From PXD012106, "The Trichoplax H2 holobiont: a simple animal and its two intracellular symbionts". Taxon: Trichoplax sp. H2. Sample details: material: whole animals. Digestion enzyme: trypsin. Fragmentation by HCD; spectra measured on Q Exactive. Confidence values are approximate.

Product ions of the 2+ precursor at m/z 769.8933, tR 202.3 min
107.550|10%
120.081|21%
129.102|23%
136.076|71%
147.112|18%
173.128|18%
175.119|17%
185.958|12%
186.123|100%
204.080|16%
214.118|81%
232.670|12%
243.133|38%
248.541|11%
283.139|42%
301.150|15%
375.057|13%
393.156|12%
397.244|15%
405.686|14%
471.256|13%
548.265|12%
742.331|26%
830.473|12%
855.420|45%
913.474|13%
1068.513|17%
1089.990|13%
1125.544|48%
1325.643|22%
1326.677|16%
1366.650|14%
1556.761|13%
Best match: NVSLGNVLSSYGSNK
Probability correct: 0.99
PTMs: none; Mass error: -1.0 ppm; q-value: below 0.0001; From protein: Dipeptidyl peptidase 3 (TRIADDRAFT_63309, B3S0Q5); Position in protein: 409-423
Peak identities:
ion	m/z
y1	147.112
y7	742.331
y8	855.420
y11	1125.544
b2	214.118
b3	301.150
b5	471.256
y1-H2O	129.102
b3-H2O	283.139
a2	186.123
Imm-Y	136.076